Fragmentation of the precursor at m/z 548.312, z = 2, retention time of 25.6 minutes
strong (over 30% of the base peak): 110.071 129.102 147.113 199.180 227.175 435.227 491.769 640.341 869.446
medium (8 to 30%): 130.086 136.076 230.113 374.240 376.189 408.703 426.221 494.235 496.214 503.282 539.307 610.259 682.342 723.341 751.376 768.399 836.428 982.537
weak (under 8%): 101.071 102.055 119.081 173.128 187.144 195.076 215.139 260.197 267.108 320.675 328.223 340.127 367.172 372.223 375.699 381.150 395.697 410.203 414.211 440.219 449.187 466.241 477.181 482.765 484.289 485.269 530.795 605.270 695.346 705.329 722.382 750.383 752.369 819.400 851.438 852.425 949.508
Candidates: {"LLTQHENIK": "99%"}
Modifications: none
Chemical formula: C48H82N14O15
Calculated mass: 1094.6084 Da
Backbone bonds with an ion: 8 of 8
Taxon: Homo sapiens
Neutral mass: 1094.609 Da
Residues whose order the peaks leave open: none
Assigned peaks: Imm-Q 101.071; Imm-E 102.055; Imm-H 110.071; y1-H2O 129.102; y1-NH3 130.086; y1 147.113; internal LT-CO 187.144; a2 199.180; internal LT 215.139; b2 227.175; internal TQ 230.113; y2 260.197; internal HE 267.108; y5²⁺ 320.675; b3 328.223; internal TQH 367.172; y3 374.240; y6-H2O²⁺ 375.699; y6-NH3²⁺ 376.189; internal HEN 381.150; b7-NH3²⁺ 410.203; y7-H2O²⁺ 426.221; y7²⁺ 435.227; y8-H2O²⁺ 482.765; y4-H2O 485.269; y8²⁺ 491.769; internal HENI 494.235; internal TQHE 496.214; y4 503.282; p-H2O²⁺ 539.307; y5 640.341; b6 722.382; y6-H2O 750.383; y6-NH3 751.376; y6 768.399; b7-NH3 819.400; b7 836.428; y7-H2O 851.438; y7-NH3 852.425; y7 869.446; b8 949.508; y8 982.537

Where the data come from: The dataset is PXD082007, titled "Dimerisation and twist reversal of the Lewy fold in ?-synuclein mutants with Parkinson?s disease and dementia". The origin of the sample is Homo sapiens. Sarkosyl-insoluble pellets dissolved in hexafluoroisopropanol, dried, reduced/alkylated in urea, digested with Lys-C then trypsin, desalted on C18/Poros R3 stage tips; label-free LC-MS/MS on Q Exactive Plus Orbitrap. Sample conditions: material: brain; extract: sarkosyl-insoluble fraction; method: label-free LC-MS/MS, Q Exactive Plus. Protein cleavage by trypsin. MS/MS fragmentation: HCD.